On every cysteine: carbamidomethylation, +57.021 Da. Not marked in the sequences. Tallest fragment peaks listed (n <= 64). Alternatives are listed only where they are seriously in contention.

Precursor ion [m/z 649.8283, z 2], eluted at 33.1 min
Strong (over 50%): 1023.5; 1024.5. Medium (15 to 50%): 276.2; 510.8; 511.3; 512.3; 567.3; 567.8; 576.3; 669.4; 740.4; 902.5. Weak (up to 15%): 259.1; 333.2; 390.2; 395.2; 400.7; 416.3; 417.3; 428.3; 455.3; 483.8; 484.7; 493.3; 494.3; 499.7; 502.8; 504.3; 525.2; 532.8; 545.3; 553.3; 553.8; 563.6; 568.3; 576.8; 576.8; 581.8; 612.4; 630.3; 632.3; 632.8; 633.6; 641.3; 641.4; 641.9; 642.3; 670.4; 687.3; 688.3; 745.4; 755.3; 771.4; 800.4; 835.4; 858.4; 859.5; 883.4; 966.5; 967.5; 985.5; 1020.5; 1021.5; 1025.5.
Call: FQGPEAGPVHLF
Certainty: 99%
Molecular formula: C62H87N15O16
From protein: Retinol-binding protein 3 (RBP3, P10745)
Taxon: Homo sapiens
Fragment ions:
416.3,y3+
612.4,y5+
669.4,y6+
740.4,y7+
966.5,y9+
483.8,y9++
1023.5,y10+
576.3,y11++
276.2,b2+
333.2,b3+
630.3,b6+
687.3,b7+
883.4,b9+
1020.5,b10+
510.8,b10++
259.1,b2-NH3+
567.3,b11++ or y11-H2O++
967.5,y9+ isotope
1021.5,b10+ isotope
1024.5,y10+ isotope

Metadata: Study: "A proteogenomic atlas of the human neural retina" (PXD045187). The biological material was derived from Homo sapiens. Experimental condition: material: neural retina; clinical group: healthy (no visual impairment). Proteins were digested with chymotrypsin. Measurements were performed with timsTOF Pro 2 as the instrument. The fragment scans are low resolution (about ±0.5 m/z).